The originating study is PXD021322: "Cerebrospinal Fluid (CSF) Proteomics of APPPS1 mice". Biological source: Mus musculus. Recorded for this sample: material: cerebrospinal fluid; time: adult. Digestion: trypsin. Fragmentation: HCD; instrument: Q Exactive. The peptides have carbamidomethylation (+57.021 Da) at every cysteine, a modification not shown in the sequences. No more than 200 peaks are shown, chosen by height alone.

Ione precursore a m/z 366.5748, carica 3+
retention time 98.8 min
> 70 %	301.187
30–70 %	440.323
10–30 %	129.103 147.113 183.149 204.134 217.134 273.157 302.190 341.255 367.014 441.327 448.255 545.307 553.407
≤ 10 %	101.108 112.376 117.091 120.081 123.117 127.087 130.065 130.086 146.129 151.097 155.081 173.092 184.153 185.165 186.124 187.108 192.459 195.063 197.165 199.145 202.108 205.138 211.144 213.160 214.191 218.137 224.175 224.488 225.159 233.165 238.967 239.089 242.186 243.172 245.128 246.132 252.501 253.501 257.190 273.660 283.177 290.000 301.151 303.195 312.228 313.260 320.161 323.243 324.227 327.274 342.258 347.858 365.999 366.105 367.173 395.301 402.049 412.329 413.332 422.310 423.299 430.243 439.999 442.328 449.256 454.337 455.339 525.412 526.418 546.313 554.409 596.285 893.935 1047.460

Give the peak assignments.
y1 +K at 147.113 | y2 +G at 204.134 | y3 +P at 301.187 | y3 2+ at 151.097 | y4 +F at 448.255 | y5 +P at 545.307 | y5 2+ at 273.157 | b2 +KL at 242.186 | b3 +V at 341.255 | b4 +V at 440.323 | b5 +L at 553.407 | y1-H2O at 129.103 | y1-NH3 at 130.086 | y2-H2O at 186.124 | y2-NH3 at 187.108 | y3-H2O at 283.177 | y4-H2O at 430.243 | b2-H2O at 224.175 | b2-NH3 at 225.159 | b3-H2O at 323.243 | b3-NH3 at 324.227 | b4-H2O at 422.310 | b4-NH3 at 423.299 | a1 at 101.108 | a2 at 214.191 | a3 at 313.260 | a4 at 412.329 | a5 at 525.412 | int(PG-CO) at 127.087 | int(PG) at 155.081 | int(LP-CO) at 183.149 | int(LV-CO) at 185.165 | int(VV) at 199.145 | int(LP) at 211.144 | int(LV) at 213.160 | int(PF-CO) at 217.134 | int(PF) at 245.128 | int(LVV) at 312.228 | F immonium at 120.081 | int(LP-CO) isotope at 184.153 | y2 isotope at 205.138 | int(PF-CO) isotope at 218.137 | int(PF) isotope at 246.132 | y5 2+ isotope at 273.660 | y3 isotope at 302.190 | y3 2nd isotope at 303.195 | b3 isotope at 342.258 | a4 isotope at 413.332 | b4 isotope at 441.327 | b4 2nd isotope at 442.328 | y4 isotope at 449.256 | a5 isotope at 526.418 | y5 isotope at 546.313 | b5 isotope at 554.409

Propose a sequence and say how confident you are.
KLVVLPFPGK
Certainty: confident

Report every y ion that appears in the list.
y1, y2, y3, y4 and y5.

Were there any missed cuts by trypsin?
1 left uncut: after K1.